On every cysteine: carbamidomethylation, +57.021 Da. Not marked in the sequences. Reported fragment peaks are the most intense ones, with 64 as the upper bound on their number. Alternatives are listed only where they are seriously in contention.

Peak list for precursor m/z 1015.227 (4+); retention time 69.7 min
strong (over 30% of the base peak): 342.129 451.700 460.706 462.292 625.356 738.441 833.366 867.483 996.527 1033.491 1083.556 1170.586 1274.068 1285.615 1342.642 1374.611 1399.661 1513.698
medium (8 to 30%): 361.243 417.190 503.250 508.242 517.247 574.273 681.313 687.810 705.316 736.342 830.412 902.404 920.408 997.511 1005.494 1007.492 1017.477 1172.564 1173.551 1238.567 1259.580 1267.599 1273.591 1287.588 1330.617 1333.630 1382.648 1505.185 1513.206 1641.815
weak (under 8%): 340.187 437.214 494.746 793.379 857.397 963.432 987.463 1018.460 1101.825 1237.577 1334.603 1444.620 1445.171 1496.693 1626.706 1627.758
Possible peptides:
1) AHVEHMQSLPEDPLETSKEEEELNDSSEELYTTIK | very strong
Modified residues: none
Explained intensity: 78%
Protein's organism: Homo sapiens
Interpreted peaks:
340.19,internal LPE
342.13,internal PED
361.24,y(3)
417.19,b(7)^2
437.21,b(4)
451.70,b(8)-18^2
460.71,b(8)^2
462.29,y(4)
508.24,b(9)-18^2
517.25,b(9)^2
574.27,b(5)
625.36,y(5)
681.31,internal PEDPLE
687.81,b(12)^2
705.32,b(6)
736.34,b(13)^2
738.44,y(6)
833.37,b(7)
857.40,b(15)^2
867.48,y(7)
902.40,b(8)-18
920.41,b(8)
963.43,b(25)^3
996.53,y(8)
1005.49,a(9)
1033.49,b(9)
1083.56,y(9)
1170.59,y(10)
1237.58,y(21)^2
1259.58,b(11)
1267.60,y(11)-18
1285.62,y(11)
1333.63,y(23)-18^2
1342.64,y(23)^2
1374.61,b(12)
1382.65,y(12)-17
1399.66,y(12)
1513.21,y(26)^2
1513.70,y(26)^2 isotope

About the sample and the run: The sample comes from Homo sapiens. The sample: strain: U2OS; treatment: hydroxyurea; time: 2 h; extract: His10-SUMO-2 conjugate purification (denaturing). The proteins had been digested by trypsin. Method used for fragmentation: HCD.